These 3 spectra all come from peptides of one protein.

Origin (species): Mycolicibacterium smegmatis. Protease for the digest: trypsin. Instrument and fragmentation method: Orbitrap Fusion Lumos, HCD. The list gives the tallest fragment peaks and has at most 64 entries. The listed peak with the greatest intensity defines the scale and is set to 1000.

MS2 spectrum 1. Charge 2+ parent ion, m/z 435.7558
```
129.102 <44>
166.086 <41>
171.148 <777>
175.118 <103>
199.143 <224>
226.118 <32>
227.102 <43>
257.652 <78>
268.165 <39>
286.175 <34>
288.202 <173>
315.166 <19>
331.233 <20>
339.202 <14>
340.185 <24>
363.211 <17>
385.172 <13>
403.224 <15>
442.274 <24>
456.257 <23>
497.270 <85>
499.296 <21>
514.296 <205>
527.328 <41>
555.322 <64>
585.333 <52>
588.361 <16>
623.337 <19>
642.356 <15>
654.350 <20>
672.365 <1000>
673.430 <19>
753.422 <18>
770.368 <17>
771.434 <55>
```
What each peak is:
mz,ion
175.118,y1 +R
288.202,y2 +I
514.296,y4 +PE
257.652,y4++
585.333,y5 +A
672.365,y6 +S
771.434,y7 +V
199.143,b2 +VV
286.175,b3 +S
497.270,y4-NH3
654.350,y6-H2O
753.422,y7-H2O
268.165,b3-H2O
339.202,b4-H2O
171.148,a2
227.102,int(PE)
340.185,int(PEI)
385.172,int(SAPE)
Assignment: VVSAPEIR 99%

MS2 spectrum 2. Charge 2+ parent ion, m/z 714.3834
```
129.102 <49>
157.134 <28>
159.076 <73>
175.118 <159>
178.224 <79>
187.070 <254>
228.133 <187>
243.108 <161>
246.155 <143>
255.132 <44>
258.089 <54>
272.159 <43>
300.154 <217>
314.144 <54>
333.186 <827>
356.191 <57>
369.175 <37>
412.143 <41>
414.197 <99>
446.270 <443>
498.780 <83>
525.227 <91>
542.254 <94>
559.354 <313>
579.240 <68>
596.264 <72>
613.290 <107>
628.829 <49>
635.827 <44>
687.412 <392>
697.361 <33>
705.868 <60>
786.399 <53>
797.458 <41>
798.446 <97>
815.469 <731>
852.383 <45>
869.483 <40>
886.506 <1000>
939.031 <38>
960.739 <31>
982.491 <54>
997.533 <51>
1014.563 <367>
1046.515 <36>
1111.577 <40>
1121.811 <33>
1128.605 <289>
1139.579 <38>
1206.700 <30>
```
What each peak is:
mz,ion
175.118,y1 +R
246.155,y2 +A
333.186,y3 +S
446.270,y4 +I
559.354,y5 +I
687.412,y6 +Q
815.469,y7 +Q
886.506,y8 +A
1014.563,y9 +Q
1128.605,y10 +N
187.070,b2 +DA
300.154,b3 +L
414.197,b4 +N
542.254,b5 +Q
613.290,b6 +A
982.491,b9 +QQI
797.458,y7-H2O
798.446,y7-NH3
869.483,y8-NH3
997.533,y9-NH3
498.780,y9-H2O++
1111.577,y10-NH3
525.227,b5-NH3
596.264,b6-NH3
852.383,b8-NH3
159.076,a2
272.159,a3
705.868,parent-NH3++
228.133,int(LN)
243.108,int(NQ)
314.144,int(NQA)
356.191,int(LNQ)
Assignment: DALNQAQQIISAR 99%

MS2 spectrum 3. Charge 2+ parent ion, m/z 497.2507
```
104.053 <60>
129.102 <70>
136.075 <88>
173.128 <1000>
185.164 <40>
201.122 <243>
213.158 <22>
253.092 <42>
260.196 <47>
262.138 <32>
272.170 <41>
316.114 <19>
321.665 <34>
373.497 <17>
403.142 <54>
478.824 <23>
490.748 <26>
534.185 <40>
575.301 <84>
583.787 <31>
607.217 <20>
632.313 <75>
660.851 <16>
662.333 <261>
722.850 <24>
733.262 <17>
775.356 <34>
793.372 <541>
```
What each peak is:
mz,ion
260.196,y2 +IK
575.301,y5 +GEE
662.333,y6 +S
793.372,y7 +M
201.122,b2 +SI
129.102,y1-H2O
775.356,y7-H2O
173.128,a2
316.114,int(GEE)
403.142,int(SGEE)
104.053,imm(M)
Assignment: SIMSGEEIK 98%

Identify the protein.
Protein translocase subunit SecD (secD, A0QWJ2).

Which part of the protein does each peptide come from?
DALNQAQQIISAR (65-77), SIMSGEEIK (314-322), VVSAPEIR (369-376).

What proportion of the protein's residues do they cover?
5% of the sequence (30 out of 620 residues).